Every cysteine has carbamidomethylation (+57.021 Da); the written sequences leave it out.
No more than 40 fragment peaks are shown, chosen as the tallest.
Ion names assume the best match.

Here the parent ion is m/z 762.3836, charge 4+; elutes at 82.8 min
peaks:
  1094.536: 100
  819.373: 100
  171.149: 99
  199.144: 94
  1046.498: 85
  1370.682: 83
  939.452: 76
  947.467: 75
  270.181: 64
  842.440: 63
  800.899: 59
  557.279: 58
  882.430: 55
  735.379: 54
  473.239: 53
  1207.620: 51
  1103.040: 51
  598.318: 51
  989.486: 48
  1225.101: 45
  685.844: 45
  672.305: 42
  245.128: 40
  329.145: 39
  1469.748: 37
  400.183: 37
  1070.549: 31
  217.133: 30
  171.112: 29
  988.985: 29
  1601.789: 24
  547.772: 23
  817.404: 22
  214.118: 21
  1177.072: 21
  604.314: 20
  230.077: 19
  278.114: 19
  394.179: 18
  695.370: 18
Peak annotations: 171.11 = internal-VA; 171.15 = a2; 199.14 = b2; 214.12 = internal-VN; 217.13 = internal-PF-CO; 230.08 = internal-ND; 245.13 = internal-PF; 270.18 = b3; 278.11 = internal-NY; 329.15 = internal-VND; 394.18 = internal-YMV; 400.18 = internal-AVND; 473.24 = internal-DPFI; 547.77 = y9 2+; 557.28 = y5; 598.32 = b6; 604.31 = y10 2+; 672.31 = y6; 685.84 = y11 2+; 695.37 = b7; 735.38 = y12 2+; 800.90 = y13 2+; 819.37 = y7; 842.44 = b8; 882.43 = y14 2+; 939.45 = y15 2+; 947.47 = y8; 988.99 = y16 2+; 989.49 = y16 2+ iso1; 1046.50 = y17 2+; 1070.55 = b10; 1094.54 = y9; 1103.04 = y18 2+; 1207.62 = y10; 1225.10 = y20 2+; 1370.68 = y11; 1469.75 = y12
Peptide: VVAVNDPFIDVNYMVYLFKFDSTHGR
Match confidence: 99%
Lower-ranked matches: none
Modified residues: none
Elemental formula: C142H208N34O39S
Bond coverage: 18 of 25
Neutral mass: 3045.505 Da
Cleavage: one end was not made by the enzyme
Residues whose order the peaks leave open: V4-D6, S22-R26

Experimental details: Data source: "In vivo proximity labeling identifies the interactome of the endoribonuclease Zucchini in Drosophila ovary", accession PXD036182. The origin of the sample is Drosophila melanogaster. The digesting enzyme was trypsin. MS instrument: Orbitrap Eclipse | fragmentation: HCD.